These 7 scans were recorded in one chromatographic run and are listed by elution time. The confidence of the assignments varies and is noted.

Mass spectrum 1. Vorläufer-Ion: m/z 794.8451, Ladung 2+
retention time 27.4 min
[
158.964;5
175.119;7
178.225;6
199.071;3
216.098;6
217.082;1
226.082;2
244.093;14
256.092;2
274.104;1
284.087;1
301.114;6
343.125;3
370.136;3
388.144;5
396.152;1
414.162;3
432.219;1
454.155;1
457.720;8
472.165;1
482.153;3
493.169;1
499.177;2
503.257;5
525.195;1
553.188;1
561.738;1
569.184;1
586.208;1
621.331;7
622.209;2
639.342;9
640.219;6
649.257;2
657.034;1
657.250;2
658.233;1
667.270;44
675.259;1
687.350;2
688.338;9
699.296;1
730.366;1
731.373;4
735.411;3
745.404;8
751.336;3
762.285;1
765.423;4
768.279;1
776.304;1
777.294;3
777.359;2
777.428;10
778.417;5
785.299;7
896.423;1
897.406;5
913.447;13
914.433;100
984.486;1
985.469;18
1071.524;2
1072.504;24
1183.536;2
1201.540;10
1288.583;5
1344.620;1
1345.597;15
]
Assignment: NEGSESAPEGQAQQ[Deamidated]R - weak, 55%; else NEGSESAPEGQAQ[Deamidated]QR - weak, 40%
The site of the modification is ambiguous.
Protein: Y-box-binding protein 1 (Ybx1, P62960)
Fragment annotation (best match):
ion	m/z
y(8)	914.433
y(10)	1072.504
y(9)	985.469
y(13)	1345.597
b(2)	244.093
y(11)	1201.540
y(6)	688.338
y(8)++	457.720
y(1)	175.119
a(2)	216.098
b(3)	301.114
b(4)	388.144
y(12)	1288.583
y(8)-NH3	897.406
y(4)	503.257
b(4)-H2O	370.136
internal SE-H2O	199.071
b(5)-H2O	499.177
b(2)-H2O	226.082
y(11)-H2O	1183.536
internal EGS-H2O	256.092
b(7)-H2O	657.250
y(8)-H2O	896.423
y(3)	432.219
b(6)-H2O	586.208
internal EGS	274.104
b(7)	675.259
internal SE	217.082
b(3)-NH3	284.087
b(7)-NH3	658.233

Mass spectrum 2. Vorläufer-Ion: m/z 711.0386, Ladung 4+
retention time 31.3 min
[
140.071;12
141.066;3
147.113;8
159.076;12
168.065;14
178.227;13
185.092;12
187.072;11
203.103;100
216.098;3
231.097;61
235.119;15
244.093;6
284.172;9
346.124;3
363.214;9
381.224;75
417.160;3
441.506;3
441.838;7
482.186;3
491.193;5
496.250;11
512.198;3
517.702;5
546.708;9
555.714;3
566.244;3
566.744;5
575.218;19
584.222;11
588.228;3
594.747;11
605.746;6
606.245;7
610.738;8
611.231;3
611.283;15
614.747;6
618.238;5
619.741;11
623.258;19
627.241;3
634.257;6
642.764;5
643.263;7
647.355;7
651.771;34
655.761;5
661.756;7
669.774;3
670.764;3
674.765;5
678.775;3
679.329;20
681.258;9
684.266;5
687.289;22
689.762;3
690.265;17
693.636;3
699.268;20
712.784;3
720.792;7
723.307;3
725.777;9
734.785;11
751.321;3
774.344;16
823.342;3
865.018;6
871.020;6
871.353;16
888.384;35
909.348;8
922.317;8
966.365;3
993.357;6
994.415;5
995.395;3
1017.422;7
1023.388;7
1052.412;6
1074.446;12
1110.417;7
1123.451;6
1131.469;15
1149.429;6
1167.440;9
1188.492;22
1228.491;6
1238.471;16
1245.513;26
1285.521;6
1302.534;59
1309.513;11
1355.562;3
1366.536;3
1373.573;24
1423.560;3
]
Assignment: TEN[Deamidated]AGDQHGGGGGGGSGAAGGGGGENYDDPHK - very strong, 98%
PTMs: deamidation on N3
Mass error: -0.1 ppm
Protein: Heterogeneous nuclear ribonucleoprotein L (Hnrnpl, Q8R081)
Order taken from the database: T1-E2, G5-H8
Fragment annotation:
ion	m/z
a(2)	203.103
y(3)	381.224
b(2)	231.097
y(13)	1302.534
y(7)	888.384
y(13)++	651.771
y(12)	1245.513
y(14)	1373.573
y(14)++	687.289
y(11)	1188.492
b(17)++	699.268
y(12)++	623.258
b(17)-H2O++	690.265
y(6)	774.344
y(7)-NH3	871.353
y(10)	1131.469
y(5)	611.283
internal PH	235.119
y(9)	1074.446
internal N[Deamidated]A-CO	159.076
y(4)	496.250
y(11)++	594.747
internal N[Deamidated]A	187.072
b(18)++	734.785
b(18)-H2O++	725.777
y(3)-H2O	363.214
y(2)	284.172
y(1)	147.113
b(16)-H2O++	661.756
y(8)	1017.422
y(13)-NH3++	643.263
y(30)+++	871.020
y(12)-NH3++	614.747
y(12)-NH3	1228.491
internal DQ	244.093
b(15)-H2O++	618.238
y(13)-H2O++	642.764
y(24)++	994.415
y(14)-NH3++	678.775
b(4)	417.160
b(3)	346.124
y(16)++	751.321
internal SGA	216.098
y(14)-H2O	1355.562
b(16)++	670.764
y(18)++	823.342
b(15)++	627.241
y(10)++	566.244

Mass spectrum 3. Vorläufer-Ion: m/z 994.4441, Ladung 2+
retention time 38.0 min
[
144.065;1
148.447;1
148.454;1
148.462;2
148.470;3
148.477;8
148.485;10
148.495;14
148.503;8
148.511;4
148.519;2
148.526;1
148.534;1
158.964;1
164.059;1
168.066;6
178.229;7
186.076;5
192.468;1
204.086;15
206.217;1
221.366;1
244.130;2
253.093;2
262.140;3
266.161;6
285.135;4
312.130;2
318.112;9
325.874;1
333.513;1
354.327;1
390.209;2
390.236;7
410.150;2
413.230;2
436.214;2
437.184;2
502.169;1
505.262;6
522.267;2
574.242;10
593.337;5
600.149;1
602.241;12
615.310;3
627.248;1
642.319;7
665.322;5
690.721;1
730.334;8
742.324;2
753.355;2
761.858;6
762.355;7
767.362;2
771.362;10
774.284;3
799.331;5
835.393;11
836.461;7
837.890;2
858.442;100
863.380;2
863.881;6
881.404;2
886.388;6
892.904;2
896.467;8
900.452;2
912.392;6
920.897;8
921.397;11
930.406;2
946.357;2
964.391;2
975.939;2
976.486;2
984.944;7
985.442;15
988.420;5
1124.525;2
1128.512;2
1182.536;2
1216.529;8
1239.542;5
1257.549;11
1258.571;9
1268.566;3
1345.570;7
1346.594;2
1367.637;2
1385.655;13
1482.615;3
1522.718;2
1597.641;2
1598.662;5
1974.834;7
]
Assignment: MADFHKEELDEHDKDK isolated at M+1 - very strong, 99%
PTMs: none
Protein: Thyroid hormone receptor-associated protein 3 (Thrap3, Q569Z6)
Order taken from the database: M1-A2
Fragment annotation:
ion	m/z
prec-NH3++	985.442
y(11)	1385.655
b(5)	602.241
b(15)++ isotope	921.397
y(10)	1257.549
y(13)++	835.393
y(6)	771.362
a(5)	574.242
b(3)	318.112
b(10)	1216.529
b(6)	730.334
b(15)++	920.897
y(12)++ isotope	762.355
y(3)	390.236
y(5)	642.319
b(11)	1345.570
prec-H2O++	984.944
y(4)	505.262
b(14)++ isotope	863.881
y(7)	886.388
y(12)++	761.858
b(8)	988.420
y(10)-H2O	1239.542
b(13)++	799.331
y(2)	262.140
b(12)	1482.615
y(12)	1522.718
y(6)-H2O	753.355
y(9)	1128.512
y(2)-H2O	244.130
y(11)-H2O	1367.637
b(14)++	863.380
b(13)	1597.641
y(14)++	892.904
internal FHK	413.230

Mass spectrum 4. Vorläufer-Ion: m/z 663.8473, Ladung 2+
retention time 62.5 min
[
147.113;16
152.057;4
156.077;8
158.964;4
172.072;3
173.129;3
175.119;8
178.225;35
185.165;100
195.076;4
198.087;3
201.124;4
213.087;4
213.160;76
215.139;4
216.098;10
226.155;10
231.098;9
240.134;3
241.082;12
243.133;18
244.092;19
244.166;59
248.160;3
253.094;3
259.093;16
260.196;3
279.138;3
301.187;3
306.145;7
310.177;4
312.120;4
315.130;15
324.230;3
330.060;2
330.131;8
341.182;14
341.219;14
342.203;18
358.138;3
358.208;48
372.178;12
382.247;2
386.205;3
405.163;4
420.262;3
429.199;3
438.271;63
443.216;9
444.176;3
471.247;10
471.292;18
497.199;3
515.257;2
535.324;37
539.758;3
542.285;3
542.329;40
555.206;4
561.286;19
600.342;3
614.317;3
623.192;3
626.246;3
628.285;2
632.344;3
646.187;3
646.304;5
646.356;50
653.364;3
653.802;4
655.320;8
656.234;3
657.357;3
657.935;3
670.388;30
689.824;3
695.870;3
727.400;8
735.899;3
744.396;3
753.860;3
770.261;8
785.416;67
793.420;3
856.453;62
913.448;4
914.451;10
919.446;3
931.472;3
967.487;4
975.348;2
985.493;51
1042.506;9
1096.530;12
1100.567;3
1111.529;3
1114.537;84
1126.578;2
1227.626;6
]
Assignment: VLEEAN[Deamidated]QAINPK - very strong, 99%
PTMs: deamidation on N6
Mass error: -2.0 ppm
Protein: Probable ATP-dependent RNA helicase DDX17 (Ddx17, Q501J6)
Order taken from the database: none
Fragment annotation:
ion	m/z
a(2)	185.165
y(10)	1114.537
b(2)	213.160
y(7)	785.416
y(8)	856.453
y(2)	244.166
y(9)	985.493
y(3)	358.208
y(5)	542.329
y(6)	670.388
internal N[Deamidated]Q	244.092
internal LE	243.133
y(4)	471.292
b(3)	342.203
internal EE	259.093
y(1)	147.113
internal AN[Deamidated]Q	315.130
y(3)-NH3	341.182
internal EE-H2O	241.082
y(10)-H2O	1096.530
internal LEE	372.178
b(4)	471.247
y(2)-H2O	226.155
internal N[Deamidated]Q-CO	216.098
internal EE-CO	231.098
internal LEEA	443.216
internal EEA	330.131
y(11)	1227.626
internal EEA-H2O	312.120
internal LE-CO	215.139
y(9)-H2O	967.487
b(5)	542.285
y(11)++	614.317
y(6)-NH3	653.364

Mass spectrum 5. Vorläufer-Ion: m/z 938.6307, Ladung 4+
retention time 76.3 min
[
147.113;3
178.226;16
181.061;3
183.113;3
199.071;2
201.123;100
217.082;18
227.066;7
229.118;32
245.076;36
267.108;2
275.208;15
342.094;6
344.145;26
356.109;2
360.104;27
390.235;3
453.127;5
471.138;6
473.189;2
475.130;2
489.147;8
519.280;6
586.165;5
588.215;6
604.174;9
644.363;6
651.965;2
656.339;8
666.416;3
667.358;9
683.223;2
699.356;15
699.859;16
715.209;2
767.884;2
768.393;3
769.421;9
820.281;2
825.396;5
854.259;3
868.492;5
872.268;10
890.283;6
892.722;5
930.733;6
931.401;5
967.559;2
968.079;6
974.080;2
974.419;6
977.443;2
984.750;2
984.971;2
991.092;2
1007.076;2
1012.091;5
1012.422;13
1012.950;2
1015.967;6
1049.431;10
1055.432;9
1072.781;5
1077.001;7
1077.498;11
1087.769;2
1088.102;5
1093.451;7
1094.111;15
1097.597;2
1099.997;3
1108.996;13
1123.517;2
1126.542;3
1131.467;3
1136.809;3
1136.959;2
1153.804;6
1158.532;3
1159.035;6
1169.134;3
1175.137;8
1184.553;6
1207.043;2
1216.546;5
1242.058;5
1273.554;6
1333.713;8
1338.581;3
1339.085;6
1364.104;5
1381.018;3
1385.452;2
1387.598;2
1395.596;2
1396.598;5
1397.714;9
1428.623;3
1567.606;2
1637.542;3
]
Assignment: DLDEDEDEDEDDVGEHEDDHPGM[Oxidation]EVVLHEDKK isolated at M+1 - weak, 60%; else DLDEDEDEDEDDVGEHEDDHP[Oxidation]GMEVVLHEDKK isolated at M+1 - weak, 40%
The site of the modification is ambiguous.
Protein: 116 kDa U5 small nuclear ribonucleoprotein component (Eftud2, O08810)
Fragment annotation (best match):
ion	m/z
a(2)	201.123
internal DE	245.076
b(2)	229.118
internal DED	360.104
b(3)	344.145
internal DE-CO	217.082
y(12)++ isotope	699.859
y(2)	275.208
y(12)++	699.356
y(26)+++ isotope	1012.422
y(19)++	1108.996
y(19)-CH4SO++ isotope	1077.498
y(12)-CH4SO++	667.358
y(12)	1397.714
y(6)	769.421
internal DEDE	489.147
y(12)-CH4SO	1333.713
y(5)	656.339
internal DE-H2O	227.066
y(19)-CH4SO++	1077.001
y(28)+++	1093.451
internal DED-H2O	342.094
y(20)++ isotope	1159.035
y(22)++	1273.554
y(24)+++	930.733
b(5)	588.215
y(4)	519.280
y(17)++	1015.967
y(7)	868.492
y(14)++	825.396
y(26)+++	1012.091
y(3)	390.235
y(20)++	1158.532
y(1)	147.113
y(19)-H2O++	1099.997
internal EH	267.108
y(24)++	1395.596
y(8)	967.559
internal DEDD	475.130
b(4)	473.189
y(13)++	767.884
y(21)-H2O++	1207.043

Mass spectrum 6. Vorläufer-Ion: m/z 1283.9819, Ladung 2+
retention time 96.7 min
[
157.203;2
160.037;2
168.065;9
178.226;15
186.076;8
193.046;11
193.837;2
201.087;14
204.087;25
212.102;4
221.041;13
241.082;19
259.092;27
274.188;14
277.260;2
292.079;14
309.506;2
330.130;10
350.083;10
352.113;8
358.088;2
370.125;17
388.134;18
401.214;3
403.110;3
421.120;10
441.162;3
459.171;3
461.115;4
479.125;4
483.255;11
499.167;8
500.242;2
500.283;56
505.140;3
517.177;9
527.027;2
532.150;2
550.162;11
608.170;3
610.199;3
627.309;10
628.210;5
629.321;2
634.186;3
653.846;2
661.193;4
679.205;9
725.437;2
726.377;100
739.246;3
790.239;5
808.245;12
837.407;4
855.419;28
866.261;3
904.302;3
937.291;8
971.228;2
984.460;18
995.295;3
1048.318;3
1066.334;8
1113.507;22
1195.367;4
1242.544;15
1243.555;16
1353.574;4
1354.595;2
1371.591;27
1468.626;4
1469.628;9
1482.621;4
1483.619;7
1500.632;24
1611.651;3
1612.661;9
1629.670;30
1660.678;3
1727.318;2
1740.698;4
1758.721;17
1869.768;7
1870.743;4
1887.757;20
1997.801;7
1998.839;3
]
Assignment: AC[Methylthio]AEEEEEEEEEEEEPEPERV isolated at M+1 - very strong, 99%
PTMs: methylthio (MMTS) blocking on C2
Protein: Methyl-CpG-binding domain protein 3 (Mbd3, Q9Z2D8)
Order taken from the database: A1-C2, P18-E19, R20-V21
Fragment annotation:
ion	m/z
y(6)	726.377
y(4)	500.283
y(13)	1629.670
y(7)	855.419
y(11)	1371.591
internal EE	259.092
y(12)	1500.632
y(9)	1113.507
y(15)	1887.757
internal EE-H2O	241.082
internal EEE	388.134
y(8)	984.460
y(14)	1758.721
internal EEE-H2O	370.125
y(10) isotope	1243.555
y(10)	1242.544
internal AE	201.087
y(2)	274.188
b(3)	292.079
b(2)	221.041
b(7)	808.245
y(4)-NH3	483.255
a(2)	193.046
b(5)	550.162
internal C[Methylthio]AE	350.083
b(4)	421.120
internal AEE	330.130
b(6)	679.205
internal EEEE	517.177
y(13)-NH3	1612.661
b(9)	1066.334
b(8)	937.291
y(12)-NH3	1483.619
y(15)-H2O	1869.768
b(7)-H2O	790.239
y(15)-NH3	1870.743
y(11)-H2O	1353.574
y(12)-H2O	1482.621
internal C[Methylthio]AEE	479.125
y(14)-H2O	1740.698
b(10)	1195.367
y(7)-H2O	837.407
b(6)-H2O	661.193
internal AEEE	459.171
y(13)-H2O	1611.651
b(4)-H2O	403.110
b(9)-H2O	1048.318
y(5)	629.321
b(5)-H2O	532.150

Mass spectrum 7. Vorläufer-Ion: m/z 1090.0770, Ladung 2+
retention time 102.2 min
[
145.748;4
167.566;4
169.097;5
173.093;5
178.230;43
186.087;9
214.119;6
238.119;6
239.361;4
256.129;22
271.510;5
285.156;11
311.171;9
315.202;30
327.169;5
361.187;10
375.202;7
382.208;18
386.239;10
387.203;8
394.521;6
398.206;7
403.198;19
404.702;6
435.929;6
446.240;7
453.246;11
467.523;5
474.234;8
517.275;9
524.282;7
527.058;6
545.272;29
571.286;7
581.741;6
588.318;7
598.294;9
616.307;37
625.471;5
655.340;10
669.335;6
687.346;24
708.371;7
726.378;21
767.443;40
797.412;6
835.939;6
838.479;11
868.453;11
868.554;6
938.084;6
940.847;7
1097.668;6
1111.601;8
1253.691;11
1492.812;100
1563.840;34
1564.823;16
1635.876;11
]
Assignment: PSAFAAAAPAAAATTAAPAAAAAPAK - strong, 90%
PTMs: none
Mass error: -1.8 ppm
Protein: Large ribosomal subunit protein uL10 (Rplp0, P14869)
Specificity: one end was not made by the enzyme
Order taken from the database: P1-A3, P9-A11, T14-A16, P18-A22, P24-K26
Fragment annotation:
ion	m/z
y(18)	1492.812
y(9)	767.443
b(7)	616.307
y(19)	1563.840
y(3)	315.202
b(6)	545.272
b(8)	687.346
b(3)	256.129
b(4)	403.198
internal PAAAA	382.208
internal PAAAAA	453.246
internal AAAA	285.156
y(10)	838.479
y(15)	1253.691
internal AFAA	361.187
y(4)	386.239
a(6)	517.275
b(7)-H2O	598.294
internal AAAP	311.171
b(5)	474.234
y(13)	1111.601
a(5)	446.240
a(4)	375.202
a(7)	588.318
b(8)-H2O	669.335
internal AAA	214.119
b(3)-H2O	238.119
internal AT	173.093
internal AP	169.097

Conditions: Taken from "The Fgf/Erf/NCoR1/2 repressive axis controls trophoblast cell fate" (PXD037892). Material from Mus musculus was analysed. The study asks how Fgf/Erk signalling inhibition in mouse trophoblast stem cells turns the repressor Erf into a partner of the NCoR1/2 co-repressor complex to drive differentiation. Flag-tagged Erf or Tbl1x was pulled down from nuclear extracts of PD0325901-treated cells and interactors were identified by mass spectrometry. These two runs are Tbl1x-3xFlag pull-downs after PD treatment. Experimental condition: strain: TSGFP trophoblast stem cell line; material: trophoblast stem cells; genotype: Tbl1x-3xFlag overexpression; treatment: PD0325901; dose: 3 µM; extract: anti-FLAG co-immunoprecipitation of nuclear extract, on-bead digest; method: Orbitrap Fusion Lumos. The sample was digested using trypsin. For these spectra the fragmentation method was HCD.